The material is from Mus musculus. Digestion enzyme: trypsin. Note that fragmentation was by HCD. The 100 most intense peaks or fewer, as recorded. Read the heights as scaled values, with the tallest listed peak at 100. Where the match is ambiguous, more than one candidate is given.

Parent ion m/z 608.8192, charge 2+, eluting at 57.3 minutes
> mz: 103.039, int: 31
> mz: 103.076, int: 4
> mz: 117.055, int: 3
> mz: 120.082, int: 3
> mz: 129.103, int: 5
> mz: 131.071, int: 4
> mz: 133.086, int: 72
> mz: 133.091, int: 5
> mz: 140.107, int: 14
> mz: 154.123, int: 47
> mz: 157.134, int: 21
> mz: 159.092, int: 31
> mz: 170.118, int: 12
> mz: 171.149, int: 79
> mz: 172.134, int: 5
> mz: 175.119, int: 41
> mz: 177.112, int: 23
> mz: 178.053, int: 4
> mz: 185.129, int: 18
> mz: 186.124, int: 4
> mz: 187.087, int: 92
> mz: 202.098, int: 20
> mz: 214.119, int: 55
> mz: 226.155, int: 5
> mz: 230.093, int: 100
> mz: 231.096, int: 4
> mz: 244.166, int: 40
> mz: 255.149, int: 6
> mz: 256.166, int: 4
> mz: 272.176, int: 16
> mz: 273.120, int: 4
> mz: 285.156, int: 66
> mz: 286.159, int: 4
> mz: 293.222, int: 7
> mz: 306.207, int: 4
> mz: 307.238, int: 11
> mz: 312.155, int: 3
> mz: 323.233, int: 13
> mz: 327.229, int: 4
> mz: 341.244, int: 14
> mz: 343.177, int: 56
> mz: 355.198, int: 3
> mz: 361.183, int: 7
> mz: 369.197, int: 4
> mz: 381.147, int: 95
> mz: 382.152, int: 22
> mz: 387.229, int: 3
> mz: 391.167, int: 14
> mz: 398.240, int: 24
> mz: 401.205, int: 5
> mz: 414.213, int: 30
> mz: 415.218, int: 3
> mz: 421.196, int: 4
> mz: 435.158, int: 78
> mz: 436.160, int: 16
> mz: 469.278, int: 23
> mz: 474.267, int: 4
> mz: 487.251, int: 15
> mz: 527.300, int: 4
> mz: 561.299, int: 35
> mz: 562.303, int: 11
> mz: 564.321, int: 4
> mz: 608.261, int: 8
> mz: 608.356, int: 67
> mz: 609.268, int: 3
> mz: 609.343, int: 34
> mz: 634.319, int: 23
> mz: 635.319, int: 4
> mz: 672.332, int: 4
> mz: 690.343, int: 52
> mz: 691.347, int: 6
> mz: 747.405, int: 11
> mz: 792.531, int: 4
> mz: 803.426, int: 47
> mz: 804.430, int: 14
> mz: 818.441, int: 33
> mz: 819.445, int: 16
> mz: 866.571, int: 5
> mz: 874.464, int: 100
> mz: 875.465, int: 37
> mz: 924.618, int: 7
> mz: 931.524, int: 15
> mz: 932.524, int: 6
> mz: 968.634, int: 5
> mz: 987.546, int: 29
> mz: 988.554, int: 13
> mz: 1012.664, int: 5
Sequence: (carb)-WIAIESLADR (confidence 0.90)
Matched intensity: 34%
Observed mass: 1215.624 Da
Peak identities: 159.092 -> W immonium | 175.119 -> y(1)+ | 202.098 -> a(1)+ | 230.093 -> b(1)+ | 231.096 -> b(1)+ isotope | 273.120 -> y(2)-NH3+ | 343.177 -> b(2)+ | 361.183 -> y(3)+ | 401.205 -> internal AIES | 414.213 -> b(3)+ | 415.218 -> b(3)+ isotope | 474.267 -> y(4)+ | 527.300 -> b(4)+ | 561.299 -> y(5)+ | 562.303 -> y(5)+ isotope | 672.332 -> y(6)-H2O+ | 690.343 -> y(6)+ | 691.347 -> y(6)+ isotope | 803.426 -> y(7)+ | 804.430 -> y(7)+ isotope | 874.464 -> y(8)+ | 875.465 -> y(8)+ isotope | 987.546 -> y(9)+ | 988.554 -> y(9)+ isotope